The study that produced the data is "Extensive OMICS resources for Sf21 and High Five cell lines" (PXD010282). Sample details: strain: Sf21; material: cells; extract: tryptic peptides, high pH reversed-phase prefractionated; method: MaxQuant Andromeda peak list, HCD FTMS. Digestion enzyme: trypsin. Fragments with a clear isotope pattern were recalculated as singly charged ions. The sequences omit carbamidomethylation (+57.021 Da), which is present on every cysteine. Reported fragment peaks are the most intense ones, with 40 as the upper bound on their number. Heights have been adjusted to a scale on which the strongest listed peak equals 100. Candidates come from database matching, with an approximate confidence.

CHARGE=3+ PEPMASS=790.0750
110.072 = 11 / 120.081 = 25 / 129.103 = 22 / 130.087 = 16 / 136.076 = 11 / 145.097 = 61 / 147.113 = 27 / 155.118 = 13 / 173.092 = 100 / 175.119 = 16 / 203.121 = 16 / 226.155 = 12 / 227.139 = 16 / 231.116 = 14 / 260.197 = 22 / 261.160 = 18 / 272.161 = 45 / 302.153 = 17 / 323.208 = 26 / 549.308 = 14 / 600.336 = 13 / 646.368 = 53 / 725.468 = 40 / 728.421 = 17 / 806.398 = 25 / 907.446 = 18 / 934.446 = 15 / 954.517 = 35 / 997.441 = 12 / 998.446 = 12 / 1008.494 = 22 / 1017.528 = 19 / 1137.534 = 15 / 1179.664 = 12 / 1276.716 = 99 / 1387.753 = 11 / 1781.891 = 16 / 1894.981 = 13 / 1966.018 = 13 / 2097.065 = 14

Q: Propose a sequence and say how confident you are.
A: TAVMALNFDEPPKPEPIEEIK, 99%

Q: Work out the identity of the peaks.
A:
120.08	immonium F
129.10	y1-H2O
130.09	y1-NH3
145.10	a2
147.11	y1
173.09	b2
203.12	internal VM-CO
226.16	internal PK
231.12	internal VM
260.20	y2
272.16	b3
302.15	internal AVM
323.21	internal PPK
549.31	internal PPKPE
728.42	y6
954.52	y8
1179.66	y10
1276.72	y11
1387.75	y12-H2O
1781.89	y15
1894.98	y16
1966.02	y17
2097.07	y18